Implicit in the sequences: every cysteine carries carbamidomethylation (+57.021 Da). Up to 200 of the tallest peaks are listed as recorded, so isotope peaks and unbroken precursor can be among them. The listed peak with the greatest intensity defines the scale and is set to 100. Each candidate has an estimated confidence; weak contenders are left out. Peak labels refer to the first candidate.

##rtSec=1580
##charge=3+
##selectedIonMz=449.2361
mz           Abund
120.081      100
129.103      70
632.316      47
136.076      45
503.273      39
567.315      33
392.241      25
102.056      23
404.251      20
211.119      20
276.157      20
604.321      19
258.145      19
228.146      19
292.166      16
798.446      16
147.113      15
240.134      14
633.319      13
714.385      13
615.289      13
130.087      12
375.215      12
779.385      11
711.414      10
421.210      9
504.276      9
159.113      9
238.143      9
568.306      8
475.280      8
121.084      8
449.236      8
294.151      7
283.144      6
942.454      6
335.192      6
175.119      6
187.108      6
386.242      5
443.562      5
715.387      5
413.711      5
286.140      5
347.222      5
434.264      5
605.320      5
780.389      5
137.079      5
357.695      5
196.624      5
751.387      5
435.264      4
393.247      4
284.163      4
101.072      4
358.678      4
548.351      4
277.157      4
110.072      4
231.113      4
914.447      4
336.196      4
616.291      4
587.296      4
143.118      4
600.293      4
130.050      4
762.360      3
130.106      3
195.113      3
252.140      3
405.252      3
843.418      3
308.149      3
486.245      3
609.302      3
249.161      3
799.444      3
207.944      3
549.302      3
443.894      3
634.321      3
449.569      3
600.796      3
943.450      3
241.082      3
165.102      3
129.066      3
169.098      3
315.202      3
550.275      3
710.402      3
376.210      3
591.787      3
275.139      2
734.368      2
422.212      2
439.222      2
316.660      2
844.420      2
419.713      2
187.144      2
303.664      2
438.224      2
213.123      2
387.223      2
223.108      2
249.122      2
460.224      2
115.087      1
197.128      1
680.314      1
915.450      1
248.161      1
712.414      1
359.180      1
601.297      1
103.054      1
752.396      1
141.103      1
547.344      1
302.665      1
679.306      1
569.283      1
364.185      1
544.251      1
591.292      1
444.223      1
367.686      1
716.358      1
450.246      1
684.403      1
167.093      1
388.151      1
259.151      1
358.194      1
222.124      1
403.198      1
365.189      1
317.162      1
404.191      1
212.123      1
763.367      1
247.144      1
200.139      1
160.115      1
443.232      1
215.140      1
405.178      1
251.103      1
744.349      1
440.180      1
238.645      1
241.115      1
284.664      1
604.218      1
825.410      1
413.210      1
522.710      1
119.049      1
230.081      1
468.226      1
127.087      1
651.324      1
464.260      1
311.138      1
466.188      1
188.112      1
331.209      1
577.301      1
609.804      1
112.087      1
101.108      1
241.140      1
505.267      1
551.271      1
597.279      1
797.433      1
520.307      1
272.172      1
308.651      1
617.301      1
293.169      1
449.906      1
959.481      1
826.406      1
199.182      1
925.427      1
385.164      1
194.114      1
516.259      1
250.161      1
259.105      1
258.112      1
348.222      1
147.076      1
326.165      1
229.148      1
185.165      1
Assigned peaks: y1+ +K (147.113), y2+ +E (276.157), y3+ +K (404.251), y4+ +Y (567.315), y4++ (284.163), y5+ +F (714.385), y5++ (357.695), y6+ +E (843.418), y7++ +Q (486.245), b2+ +AR (228.146), b3+ +F (375.215), b4+ +Q (503.273), b4++ (252.140), b5+ +E (632.316), b5++ (316.660), b6+ +F (779.385), b7+ +Y (942.454), b9++ +KE (600.293), y1-H2O+ (129.103), y1-NH3+ (130.087), y2-H2O+ (258.145), y3-H2O+ (386.242), y3-NH3+ (387.223), y3-NH3++ (194.114), y4-H2O+ (549.302), y6-H2O+ (825.410), y6-H2O++ (413.210), y8-NH3++ (551.271), b2-NH3+ (211.119), b5-NH3+ (615.289), b5-NH3++ (308.149), b6-NH3+ (762.360), b7-NH3+ (925.427), b9-H2O++ (591.292), b9-NH3++ (591.787), a3+ (347.222), a4+ (475.280), a5+ (604.321), a6+ (751.387), a7+ (914.447), precursor-H2O+++ (443.232), precursor-NH3+++ (443.562), precursor+++ (449.236), int(FY-CO) (283.144), int(YK) (292.166), int(FY) (311.138), int(YKE-H2O) (403.198), int(FQE) (405.178), int(YKE) (421.210), int(EFY) (440.180), immonium Q (101.072), immonium K (101.108), immonium E (102.056), immonium R-NH3 (112.087), immonium F (120.081), immonium Y (136.076), immonium F isotope (121.084), y1-H2O+ isotope (130.106), immonium Y isotope (137.079), b2-NH3+ isotope (212.123), b2+ isotope (229.148), y2-H2O+ isotope (259.151), y4++ isotope (284.664), int(YK) isotope (293.169), b5-NH3++ isotope (308.651), b5++ isotope (317.162), a3+ isotope (348.222), y5++ isotope (358.194), y3+ isotope (405.252), int(YKE) isotope (422.212), precursor-NH3+++ isotope (443.894), precursor+++ isotope (449.569), precursor+++ 2nd isotope (449.906), b4+ isotope (504.276), b9++ isotope (600.796), b9++ 2nd isotope (601.297), a5+ isotope (605.320), b5-NH3+ isotope (616.291), b5+ isotope (633.319), b5+ 2nd isotope (634.321), y5+ isotope (715.387), a6+ isotope (752.396), b6-NH3+ isotope (763.367), b6+ isotope (780.389), y6-H2O+ isotope (826.406), y6+ isotope (844.420), a7+ isotope (915.450), b7+ isotope (943.450)
Best hit: ARFQEFYKEK
Match probability: 0.99
Calculated monoisotopic mass: 1344.6826 Da
Mass error: +2.8 ppm
Share of listed intensity explained: 72%
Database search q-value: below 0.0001

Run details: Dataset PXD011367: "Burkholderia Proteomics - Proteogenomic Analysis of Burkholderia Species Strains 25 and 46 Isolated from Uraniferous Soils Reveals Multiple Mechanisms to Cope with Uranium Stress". Sample species: Burkholderia sp. H5.7(2011). Experimental condition: strain: SRS-46; genome: SAMN08567954; material: cells; treatment: untreated (no uranium); dose: 0 µM uranium; time: 1 day; medium: 4 M medium with 0.04% yeast extract. Cleaved with trypsin. Measurements were performed with Q Exactive as the instrument.